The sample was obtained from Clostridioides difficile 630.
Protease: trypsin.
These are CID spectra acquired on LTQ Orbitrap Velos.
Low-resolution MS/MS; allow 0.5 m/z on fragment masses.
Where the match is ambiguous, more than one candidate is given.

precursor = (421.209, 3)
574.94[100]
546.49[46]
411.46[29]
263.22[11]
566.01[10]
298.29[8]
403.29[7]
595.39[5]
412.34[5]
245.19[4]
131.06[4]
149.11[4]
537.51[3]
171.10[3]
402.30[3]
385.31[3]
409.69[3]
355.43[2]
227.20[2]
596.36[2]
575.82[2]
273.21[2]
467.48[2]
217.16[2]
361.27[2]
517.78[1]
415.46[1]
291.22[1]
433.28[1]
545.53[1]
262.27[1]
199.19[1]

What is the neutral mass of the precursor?
1260.605 Da = 3 × (m/z − 1.00728).

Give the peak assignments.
{"y11++": 574.94, "y10++": 546.49, "y11-H2O++": 566.01, "b2": 171.10, "y7++": 409.69}

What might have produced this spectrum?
{"LGGTDRNDTNAK": "near certain, 99%"}

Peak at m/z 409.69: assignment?
What appears at m/z 409.69 is y7++, namely the last 7 residues (RNDTNAK), charge 2+.